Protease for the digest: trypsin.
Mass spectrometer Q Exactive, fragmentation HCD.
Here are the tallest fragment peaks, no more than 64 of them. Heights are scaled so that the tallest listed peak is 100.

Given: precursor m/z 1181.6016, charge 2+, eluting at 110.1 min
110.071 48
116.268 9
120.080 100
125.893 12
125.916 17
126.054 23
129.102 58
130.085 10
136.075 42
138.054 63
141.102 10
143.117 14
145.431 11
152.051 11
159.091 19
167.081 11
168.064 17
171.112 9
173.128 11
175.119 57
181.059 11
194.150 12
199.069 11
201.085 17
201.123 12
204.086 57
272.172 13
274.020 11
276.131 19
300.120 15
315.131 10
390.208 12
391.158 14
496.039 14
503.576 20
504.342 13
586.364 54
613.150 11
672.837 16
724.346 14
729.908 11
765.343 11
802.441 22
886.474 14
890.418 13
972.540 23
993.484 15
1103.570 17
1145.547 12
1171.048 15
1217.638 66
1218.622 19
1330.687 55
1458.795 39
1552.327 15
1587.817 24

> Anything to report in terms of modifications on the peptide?
No, nothing to report.

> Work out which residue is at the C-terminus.
Residue: arginine (R).

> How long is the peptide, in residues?
Residues: 21.

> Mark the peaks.
175.119 y1 +R, 586.364 y5, 802.441 y7 +TD, 972.540 y9 +GI, 1103.570 y10 +M, 1217.638 y11 +N, 1330.687 y12 +L, 1458.795 y13 +K, 729.908 y13++, 1587.817 y14 +E, 886.474 y16++ +AL, 201.085 b2 +AE, 724.346 b13++, 391.158 internal-FQD, 120.080 Imm-F

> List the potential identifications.
#1 AEFQDALEKLNMGITDLQGLR [confident]

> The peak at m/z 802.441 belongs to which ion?
The ion observed at m/z 802.441 is y7. It represents the last 7 residues (TDLQGLR), charge 1+.

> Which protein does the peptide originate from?
Complement C4-A (C4A, P0C0L4, Homo sapiens), residues 317 to 337; the same sequence is also encoded elsewhere (other genes: 1).

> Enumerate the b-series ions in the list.
b2 and b13.

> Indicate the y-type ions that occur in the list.
y1, y5, y7, y9, y10, y11, y12, y13, y14 and y16.